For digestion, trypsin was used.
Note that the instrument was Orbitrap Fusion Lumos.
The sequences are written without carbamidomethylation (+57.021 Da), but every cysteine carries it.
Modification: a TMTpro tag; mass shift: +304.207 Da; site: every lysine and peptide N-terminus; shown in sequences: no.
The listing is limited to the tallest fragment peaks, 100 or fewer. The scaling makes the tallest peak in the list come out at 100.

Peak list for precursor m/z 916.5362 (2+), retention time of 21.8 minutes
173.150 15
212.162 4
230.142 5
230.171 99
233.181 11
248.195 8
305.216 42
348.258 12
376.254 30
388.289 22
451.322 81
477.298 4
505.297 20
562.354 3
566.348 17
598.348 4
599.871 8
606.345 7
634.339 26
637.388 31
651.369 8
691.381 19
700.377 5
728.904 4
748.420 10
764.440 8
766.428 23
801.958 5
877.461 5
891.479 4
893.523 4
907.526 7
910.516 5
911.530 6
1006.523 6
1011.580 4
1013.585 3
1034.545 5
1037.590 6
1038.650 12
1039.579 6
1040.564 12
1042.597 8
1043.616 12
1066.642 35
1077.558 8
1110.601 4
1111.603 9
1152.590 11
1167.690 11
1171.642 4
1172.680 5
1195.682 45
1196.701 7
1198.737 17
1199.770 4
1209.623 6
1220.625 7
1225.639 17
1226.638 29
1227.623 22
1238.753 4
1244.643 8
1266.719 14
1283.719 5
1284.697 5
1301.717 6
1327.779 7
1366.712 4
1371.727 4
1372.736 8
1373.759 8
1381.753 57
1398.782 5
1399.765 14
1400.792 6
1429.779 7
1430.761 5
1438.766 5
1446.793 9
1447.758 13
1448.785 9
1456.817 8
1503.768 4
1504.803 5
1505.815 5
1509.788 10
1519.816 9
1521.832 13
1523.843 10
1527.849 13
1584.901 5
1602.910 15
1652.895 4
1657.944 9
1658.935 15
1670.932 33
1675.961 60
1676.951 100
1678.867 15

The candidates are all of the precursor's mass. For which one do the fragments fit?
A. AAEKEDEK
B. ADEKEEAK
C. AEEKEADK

Final answer: C, AEEKEADK.

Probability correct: 99%
Identified fragments: 305.216 cleaved tag; 348.258 a(1); 376.254 b(1); 451.322 y(1); 477.298 a(2); 505.297 b(2); 566.348 y(2); 598.348 b(5)²⁺; 599.871 y(5)²⁺; 606.345 a(3); 634.339 b(3); 637.388 y(3); 691.381 b(7)²⁺; 748.420 y(4)-H2O; 766.428 y(4); 907.526 p-H2O²⁺; 1038.650 a(4); 1066.642 b(4); 1167.690 a(5); 1195.682 b(5); 1198.737 y(5); 1266.719 b(6); 1327.779 y(6); 1381.753 b(7); 1456.817 y(7)